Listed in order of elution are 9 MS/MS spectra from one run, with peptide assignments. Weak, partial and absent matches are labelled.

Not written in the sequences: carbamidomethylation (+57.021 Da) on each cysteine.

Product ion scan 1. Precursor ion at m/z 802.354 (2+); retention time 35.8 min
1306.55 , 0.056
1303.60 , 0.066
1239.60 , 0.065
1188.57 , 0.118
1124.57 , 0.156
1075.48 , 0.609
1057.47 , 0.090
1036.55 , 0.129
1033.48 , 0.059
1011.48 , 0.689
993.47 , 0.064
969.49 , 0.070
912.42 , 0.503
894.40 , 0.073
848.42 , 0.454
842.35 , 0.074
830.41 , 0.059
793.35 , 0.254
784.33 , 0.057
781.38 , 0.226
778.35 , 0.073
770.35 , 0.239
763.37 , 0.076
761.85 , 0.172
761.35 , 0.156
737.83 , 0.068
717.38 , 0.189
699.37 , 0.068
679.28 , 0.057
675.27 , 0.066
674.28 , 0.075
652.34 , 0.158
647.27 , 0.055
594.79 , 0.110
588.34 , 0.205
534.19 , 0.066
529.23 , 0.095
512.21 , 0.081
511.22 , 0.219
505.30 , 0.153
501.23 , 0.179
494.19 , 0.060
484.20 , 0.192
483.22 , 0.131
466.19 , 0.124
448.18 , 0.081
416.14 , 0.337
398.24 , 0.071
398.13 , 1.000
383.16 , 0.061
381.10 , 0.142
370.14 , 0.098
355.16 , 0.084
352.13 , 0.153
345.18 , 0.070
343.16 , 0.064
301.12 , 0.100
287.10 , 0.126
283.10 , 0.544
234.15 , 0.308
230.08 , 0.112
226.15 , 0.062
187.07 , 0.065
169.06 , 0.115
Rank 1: EGNDLYMEM[+15.9949]K[+14.0157]ESK
How sure: 0.80
Also possible: EGNDLYMEM[+15.9949]KE[+14.0157]SK (confidence 0.10)
Same sequence; the site is what is uncertain.
Observed mass: 1602.693 Da
Peak identities (best match): 169.06 b2-H2O | 187.07 b2 | 230.08 internal ND | 234.15 y2 | 283.10 b3-H2O | 287.10 internal GND | 301.12 b3 | 343.16 internal NDL | 345.18 y3-H2O | 398.13 b4-H2O | 416.14 b4 | 501.23 a5 | 505.30 y4 | 511.22 b5-H2O | 529.23 b5 | 588.34 y5-CH4SO | 594.79 y9++ | 652.34 y5 | 674.28 b6-H2O | 675.27 b6-NH3 | 717.38 y6-CH4SO | 737.83 y12++ | 763.37 y6-H2O | 770.35 precursor-CH4SO++ | 781.38 y6 | 793.35 precursor-H2O++ | 848.42 y7-CH4SO | 894.40 y7-H2O | 912.42 y7 | 1011.48 y8-CH4SO | 1057.47 y8-H2O | 1075.48 y8 | 1124.57 y9-CH4SO | 1188.57 y9 | 1303.60 y10

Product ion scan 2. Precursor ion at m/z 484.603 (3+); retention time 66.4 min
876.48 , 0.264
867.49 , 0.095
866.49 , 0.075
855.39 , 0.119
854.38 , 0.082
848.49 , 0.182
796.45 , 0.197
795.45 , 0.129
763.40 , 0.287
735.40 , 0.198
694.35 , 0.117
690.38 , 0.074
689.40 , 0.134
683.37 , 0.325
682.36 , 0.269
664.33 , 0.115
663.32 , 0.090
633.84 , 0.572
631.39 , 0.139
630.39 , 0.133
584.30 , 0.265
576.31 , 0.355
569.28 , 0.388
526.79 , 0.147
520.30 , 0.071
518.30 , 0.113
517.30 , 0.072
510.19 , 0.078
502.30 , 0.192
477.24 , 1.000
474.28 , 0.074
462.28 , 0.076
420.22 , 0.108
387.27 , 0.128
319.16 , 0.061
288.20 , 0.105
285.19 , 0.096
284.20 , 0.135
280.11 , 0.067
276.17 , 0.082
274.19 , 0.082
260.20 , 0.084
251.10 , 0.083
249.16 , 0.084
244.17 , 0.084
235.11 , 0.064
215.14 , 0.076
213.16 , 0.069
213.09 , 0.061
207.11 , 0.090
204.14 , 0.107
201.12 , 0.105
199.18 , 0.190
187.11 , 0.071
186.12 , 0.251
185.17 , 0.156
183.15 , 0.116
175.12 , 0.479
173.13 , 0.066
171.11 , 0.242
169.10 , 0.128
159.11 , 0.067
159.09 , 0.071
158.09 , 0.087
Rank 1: GKIDEVVLVGGSTR with a sodium ion in place of a proton (+21.982 Da) (unlocalised)
How sure: 0.85
Observed mass: 1450.787 Da
Peak identities: 158.09 y1-NH3 | 169.10 b2-NH3 | 175.12 y1 | 186.12 b2 | 276.17 y2 | 420.22 y4 | 477.24 y5 | 576.31 y6 | 633.84 y12++ | 664.33 b6 | 689.40 y7 | 735.40 a7 | 763.40 b7 | 848.49 a8 | 876.48 b8

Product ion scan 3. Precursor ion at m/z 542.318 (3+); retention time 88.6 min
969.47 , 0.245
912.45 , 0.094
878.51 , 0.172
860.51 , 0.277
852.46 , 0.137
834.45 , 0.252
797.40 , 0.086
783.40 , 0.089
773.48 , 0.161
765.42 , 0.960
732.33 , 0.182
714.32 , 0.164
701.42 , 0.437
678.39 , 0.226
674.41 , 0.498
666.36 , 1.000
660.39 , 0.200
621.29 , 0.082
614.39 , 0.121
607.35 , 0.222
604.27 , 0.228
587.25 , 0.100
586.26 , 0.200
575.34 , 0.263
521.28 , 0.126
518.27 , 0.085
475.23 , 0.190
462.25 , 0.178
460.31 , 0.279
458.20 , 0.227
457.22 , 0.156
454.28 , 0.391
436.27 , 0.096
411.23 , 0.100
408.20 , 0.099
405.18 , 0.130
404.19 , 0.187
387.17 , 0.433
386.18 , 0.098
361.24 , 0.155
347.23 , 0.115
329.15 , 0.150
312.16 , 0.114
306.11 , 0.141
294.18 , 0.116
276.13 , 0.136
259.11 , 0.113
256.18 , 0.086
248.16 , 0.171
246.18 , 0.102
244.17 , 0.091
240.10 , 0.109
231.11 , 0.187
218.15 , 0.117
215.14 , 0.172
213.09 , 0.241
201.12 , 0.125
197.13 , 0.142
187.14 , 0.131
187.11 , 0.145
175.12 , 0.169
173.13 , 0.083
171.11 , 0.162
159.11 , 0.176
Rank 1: RVPTPDVSVVDLTVK
How sure: 0.99
Modified residues: none | Observed mass: 1623.932 Da | Order taken from the database: R1-V2, P3-T4, P5-D6, V14-K15
Peak identities: 246.18 y2 | 256.18 b2 | 312.16 internal PDV | 347.23 y3 | 436.27 b4-H2O | 454.28 b4 | 460.31 y4 | 575.34 y5 | 666.36 b6 | 674.41 y6 | 765.42 b7 | 773.48 y7 | 834.45 b8-H2O | 852.46 b8 | 860.51 y8

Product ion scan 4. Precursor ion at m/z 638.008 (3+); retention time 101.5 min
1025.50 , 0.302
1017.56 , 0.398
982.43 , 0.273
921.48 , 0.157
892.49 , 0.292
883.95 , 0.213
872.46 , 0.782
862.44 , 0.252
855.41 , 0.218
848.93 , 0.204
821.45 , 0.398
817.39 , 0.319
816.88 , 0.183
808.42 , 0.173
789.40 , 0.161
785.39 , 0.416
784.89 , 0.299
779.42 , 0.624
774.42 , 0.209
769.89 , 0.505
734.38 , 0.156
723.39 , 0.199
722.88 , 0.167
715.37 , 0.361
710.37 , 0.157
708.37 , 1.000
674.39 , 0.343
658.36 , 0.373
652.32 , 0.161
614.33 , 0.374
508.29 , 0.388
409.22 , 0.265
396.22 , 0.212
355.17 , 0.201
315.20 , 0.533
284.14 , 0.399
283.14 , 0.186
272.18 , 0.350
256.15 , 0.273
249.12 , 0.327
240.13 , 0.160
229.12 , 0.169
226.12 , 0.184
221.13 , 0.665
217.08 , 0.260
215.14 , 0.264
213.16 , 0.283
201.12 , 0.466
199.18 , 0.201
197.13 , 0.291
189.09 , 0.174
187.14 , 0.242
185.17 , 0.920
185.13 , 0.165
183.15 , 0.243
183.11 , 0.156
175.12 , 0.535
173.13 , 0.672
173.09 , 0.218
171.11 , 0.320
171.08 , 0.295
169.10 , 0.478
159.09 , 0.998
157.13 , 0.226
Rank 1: APWIEPLRGPNGLDLNK with a sodium ion in place of a proton (+21.982 Da) (unlocalised)
How sure: 0.40
Observed mass: 1911.002 Da
Peak identities: 159.09 W immonium | 169.10 b2 | 355.17 b3 | 614.33 y16+++ | 658.36 y12++ | 722.88 y13++ | 769.89 b14++ | 779.42 y14++ | 872.46 y15++

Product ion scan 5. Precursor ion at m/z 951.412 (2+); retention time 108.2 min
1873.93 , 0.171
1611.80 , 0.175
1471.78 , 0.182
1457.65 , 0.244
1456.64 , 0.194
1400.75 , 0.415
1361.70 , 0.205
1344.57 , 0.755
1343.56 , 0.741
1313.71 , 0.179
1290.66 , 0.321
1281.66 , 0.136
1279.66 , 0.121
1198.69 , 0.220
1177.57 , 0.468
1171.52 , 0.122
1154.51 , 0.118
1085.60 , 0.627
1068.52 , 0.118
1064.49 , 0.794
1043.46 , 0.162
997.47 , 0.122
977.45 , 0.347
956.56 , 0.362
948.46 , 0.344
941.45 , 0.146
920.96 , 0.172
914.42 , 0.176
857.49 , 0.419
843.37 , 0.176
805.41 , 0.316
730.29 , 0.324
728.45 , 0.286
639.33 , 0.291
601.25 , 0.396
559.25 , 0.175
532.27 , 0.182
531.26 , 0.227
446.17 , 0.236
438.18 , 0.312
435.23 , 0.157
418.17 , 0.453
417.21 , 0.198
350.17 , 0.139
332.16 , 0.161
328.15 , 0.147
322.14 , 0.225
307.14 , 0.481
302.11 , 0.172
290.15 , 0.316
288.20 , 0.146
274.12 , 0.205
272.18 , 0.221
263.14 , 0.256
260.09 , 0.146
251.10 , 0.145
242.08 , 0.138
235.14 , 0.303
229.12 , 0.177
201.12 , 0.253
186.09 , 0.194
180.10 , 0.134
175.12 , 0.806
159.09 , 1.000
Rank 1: not identified
Observed mass: 1900.809 Da

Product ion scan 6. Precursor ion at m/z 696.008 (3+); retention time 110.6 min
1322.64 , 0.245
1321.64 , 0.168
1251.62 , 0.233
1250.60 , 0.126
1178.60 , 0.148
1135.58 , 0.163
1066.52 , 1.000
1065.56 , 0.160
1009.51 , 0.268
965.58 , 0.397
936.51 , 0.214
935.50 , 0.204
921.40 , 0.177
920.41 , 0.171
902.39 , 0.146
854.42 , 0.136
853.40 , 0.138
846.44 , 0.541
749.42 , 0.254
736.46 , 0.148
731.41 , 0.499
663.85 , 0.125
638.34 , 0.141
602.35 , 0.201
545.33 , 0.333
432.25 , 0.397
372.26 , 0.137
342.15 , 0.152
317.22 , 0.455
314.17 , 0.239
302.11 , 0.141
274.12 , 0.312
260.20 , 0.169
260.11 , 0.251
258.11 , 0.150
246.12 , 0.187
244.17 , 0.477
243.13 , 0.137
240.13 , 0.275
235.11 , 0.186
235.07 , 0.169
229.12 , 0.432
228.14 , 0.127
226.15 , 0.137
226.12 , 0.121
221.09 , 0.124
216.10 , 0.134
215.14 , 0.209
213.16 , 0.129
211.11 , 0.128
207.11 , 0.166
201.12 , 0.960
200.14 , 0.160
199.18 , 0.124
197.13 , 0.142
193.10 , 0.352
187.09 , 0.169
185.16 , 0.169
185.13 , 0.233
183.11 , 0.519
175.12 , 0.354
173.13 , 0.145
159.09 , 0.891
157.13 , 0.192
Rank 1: QKEQFSDGVGYDWIDGLK selected as M+1
How sure: 0.98
Modified residues: none | Observed mass: 2085.002 Da (M+1 peak) | Order taken from the database: Q1-G8, L17-K18
Peak identities: 159.09 W immonium | 240.13 b2-NH3 | 260.20 y2 | 317.22 y3 | 432.25 y4 | 545.33 y5 | 731.41 y6 | 846.44 y7 | 920.41 b8 | 1009.51 y8 | 1066.52 y9

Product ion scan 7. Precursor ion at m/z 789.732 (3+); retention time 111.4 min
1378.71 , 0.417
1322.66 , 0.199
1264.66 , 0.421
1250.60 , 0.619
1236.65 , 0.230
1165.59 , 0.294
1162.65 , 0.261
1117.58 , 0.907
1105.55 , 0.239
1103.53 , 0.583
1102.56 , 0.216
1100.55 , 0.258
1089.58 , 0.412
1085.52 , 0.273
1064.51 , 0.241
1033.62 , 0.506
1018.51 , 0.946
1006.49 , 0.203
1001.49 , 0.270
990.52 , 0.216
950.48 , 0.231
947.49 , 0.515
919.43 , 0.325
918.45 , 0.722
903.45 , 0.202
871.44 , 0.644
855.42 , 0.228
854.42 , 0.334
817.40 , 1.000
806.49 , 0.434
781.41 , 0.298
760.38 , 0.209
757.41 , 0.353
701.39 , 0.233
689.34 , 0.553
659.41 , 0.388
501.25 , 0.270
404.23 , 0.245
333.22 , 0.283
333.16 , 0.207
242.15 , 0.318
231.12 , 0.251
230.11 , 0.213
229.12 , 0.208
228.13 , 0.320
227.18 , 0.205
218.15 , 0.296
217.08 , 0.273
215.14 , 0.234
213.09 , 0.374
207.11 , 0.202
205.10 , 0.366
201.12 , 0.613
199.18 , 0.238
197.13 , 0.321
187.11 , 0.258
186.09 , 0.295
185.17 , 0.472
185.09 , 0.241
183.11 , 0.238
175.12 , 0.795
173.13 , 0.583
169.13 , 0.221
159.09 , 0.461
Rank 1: QIFRPDNFVFGQTGAGNNWAK
How sure: 0.85
Also possible: QLFRPDNFVFGQTGAGNNWAK (confidence 0.15)
The I/L forms fit the peaks equally well.
Modified residues: none | Observed mass: 2366.174 Da | Order taken from the database: Q1-I2, F3-D6, G11-Q12, G16-N18, A20-K21
Peak identities (best match): 159.09 W immonium | 185.09 internal PD-CO | 186.09 internal GQ | 201.12 y2-NH3 | 205.10 internal FG | 213.09 internal PD | 218.15 y2 | 230.11 internal QT | 242.15 b2 | 333.16 internal FGQ | 404.23 y3 | 501.25 y4-NH3 | 689.34 y6 | 757.41 b6 | 760.38 y7 | 817.40 y8 | 854.42 b7-NH3 | 871.44 b7 | 918.45 y9 | 990.52 a8 | 1001.49 b8-NH3 | 1018.51 b8 | 1085.52 y11-H2O | 1089.58 a9 | 1100.55 b9-NH3 | 1103.53 y11 | 1117.58 b9 | 1236.65 a10 | 1250.60 y12 | 1264.66 b10

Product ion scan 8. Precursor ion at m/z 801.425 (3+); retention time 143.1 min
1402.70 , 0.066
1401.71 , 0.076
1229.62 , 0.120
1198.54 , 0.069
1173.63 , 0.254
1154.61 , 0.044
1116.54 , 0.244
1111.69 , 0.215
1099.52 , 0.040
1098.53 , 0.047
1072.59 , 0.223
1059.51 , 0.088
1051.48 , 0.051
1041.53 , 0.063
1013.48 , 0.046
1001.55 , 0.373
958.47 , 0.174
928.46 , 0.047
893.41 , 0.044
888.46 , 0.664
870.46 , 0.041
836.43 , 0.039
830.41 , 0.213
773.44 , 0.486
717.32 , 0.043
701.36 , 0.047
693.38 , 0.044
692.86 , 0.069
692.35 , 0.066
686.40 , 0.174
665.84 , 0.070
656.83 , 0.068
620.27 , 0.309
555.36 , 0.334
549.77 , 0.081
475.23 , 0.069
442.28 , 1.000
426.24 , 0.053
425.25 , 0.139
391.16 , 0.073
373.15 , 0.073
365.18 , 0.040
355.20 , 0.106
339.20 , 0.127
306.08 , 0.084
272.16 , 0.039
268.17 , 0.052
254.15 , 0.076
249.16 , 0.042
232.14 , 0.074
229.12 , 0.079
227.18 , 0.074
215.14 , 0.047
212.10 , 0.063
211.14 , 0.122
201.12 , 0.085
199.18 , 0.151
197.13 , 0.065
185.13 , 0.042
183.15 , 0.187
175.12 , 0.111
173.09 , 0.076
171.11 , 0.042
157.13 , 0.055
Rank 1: KSVCEP[+15.9949]IQTGITAIDSMIPIGR
How sure: 0.35
Observed mass: 2401.253 Da
Peak identities: 157.13 internal AI-CO | 171.11 internal GI | 173.09 internal TA | 175.12 y1 | 183.15 internal IP-CO | 185.13 internal AI | 197.13 internal IT-H2O | 211.14 internal IP | 215.14 internal IT | 229.12 b4-H2O++ | 232.14 y2 | 254.15 internal TGI-H2O | 268.17 internal PIG | 272.16 internal TGI | 355.20 internal P[+15.9949]IQ | 425.25 y4-NH3 | 442.28 y4 | 475.23 b4 | 549.77 b10-H2O++ | 555.36 y5 | 656.83 b12-H2O++ | 665.84 b12++ | 686.40 y6 | 692.35 b13-H2O++ | 692.86 b13-H2O++ M+1 | 701.36 b13++ | 717.32 b6 | 773.44 y7 | 830.41 b7 | 870.46 y8-H2O | 888.46 y8 | 958.47 b8 | 1001.55 y9 | 1059.51 b9 | 1072.59 y10 | 1098.53 b10-H2O | 1116.54 b10 | 1173.63 y11 | 1229.62 b11 | 1401.71 b13

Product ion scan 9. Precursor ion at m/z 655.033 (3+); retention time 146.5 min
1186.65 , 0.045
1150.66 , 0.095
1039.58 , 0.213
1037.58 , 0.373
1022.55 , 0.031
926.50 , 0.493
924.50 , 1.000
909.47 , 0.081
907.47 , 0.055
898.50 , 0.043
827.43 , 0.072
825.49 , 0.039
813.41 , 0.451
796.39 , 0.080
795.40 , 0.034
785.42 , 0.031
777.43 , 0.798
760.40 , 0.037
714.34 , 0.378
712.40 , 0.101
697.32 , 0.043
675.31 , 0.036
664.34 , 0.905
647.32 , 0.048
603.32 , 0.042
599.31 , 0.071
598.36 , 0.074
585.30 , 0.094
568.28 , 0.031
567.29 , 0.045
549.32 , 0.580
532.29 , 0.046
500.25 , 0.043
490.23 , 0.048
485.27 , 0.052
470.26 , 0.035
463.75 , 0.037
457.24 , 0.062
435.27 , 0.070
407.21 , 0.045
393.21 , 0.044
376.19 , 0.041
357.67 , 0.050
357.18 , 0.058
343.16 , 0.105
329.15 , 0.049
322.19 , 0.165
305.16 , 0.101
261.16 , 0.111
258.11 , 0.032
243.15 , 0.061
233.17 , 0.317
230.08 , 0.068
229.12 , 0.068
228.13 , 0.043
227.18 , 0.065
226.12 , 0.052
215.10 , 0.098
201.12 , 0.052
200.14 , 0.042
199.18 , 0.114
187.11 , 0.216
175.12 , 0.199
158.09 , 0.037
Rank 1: none found
Observed mass: 1962.077 Da

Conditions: The sample was digested using trypsin. Measured on Q Exactive.